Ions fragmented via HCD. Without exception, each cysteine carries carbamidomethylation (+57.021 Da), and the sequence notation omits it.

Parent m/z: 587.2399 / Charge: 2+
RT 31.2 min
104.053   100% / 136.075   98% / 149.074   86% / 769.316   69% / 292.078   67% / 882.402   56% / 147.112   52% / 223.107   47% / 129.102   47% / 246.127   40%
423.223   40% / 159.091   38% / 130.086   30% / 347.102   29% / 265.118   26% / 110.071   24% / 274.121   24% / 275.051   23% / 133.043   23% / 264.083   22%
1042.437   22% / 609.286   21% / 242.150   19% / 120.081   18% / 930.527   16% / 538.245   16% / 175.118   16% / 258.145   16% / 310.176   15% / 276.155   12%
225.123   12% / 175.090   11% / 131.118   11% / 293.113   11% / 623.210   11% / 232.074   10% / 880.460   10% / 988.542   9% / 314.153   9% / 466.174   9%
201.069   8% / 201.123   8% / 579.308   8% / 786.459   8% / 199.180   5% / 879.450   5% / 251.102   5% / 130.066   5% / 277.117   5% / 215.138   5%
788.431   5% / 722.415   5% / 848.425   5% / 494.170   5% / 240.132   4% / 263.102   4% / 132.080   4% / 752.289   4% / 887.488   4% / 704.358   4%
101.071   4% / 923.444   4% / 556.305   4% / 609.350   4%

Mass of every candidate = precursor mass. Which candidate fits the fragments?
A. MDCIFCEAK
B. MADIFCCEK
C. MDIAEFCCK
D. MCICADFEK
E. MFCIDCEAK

Which one? D, MCICADFEK.

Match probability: 0.99
Peak identities: 104.053 -> immonium M, 120.081 -> immonium F, 129.102 -> y1-H2O+, 130.086 -> y1-NH3+, 133.043 -> immonium C(cam), 147.112 -> y1+, 232.074 -> internal CA, 246.127 -> internal CI-CO, 258.145 -> y2-H2O+, 263.102 -> internal DF, 264.083 -> a2+, 274.121 -> internal CI, 276.155 -> y2+, 277.117 -> internal FE, 292.078 -> b2+, 347.102 -> internal CAD, 423.223 -> y3+, 494.170 -> internal CADF, 538.245 -> y4+, 609.286 -> y5+, 752.289 -> y6-NH3+, 769.316 -> y6+, 882.402 -> y7+, 1042.437 -> y8+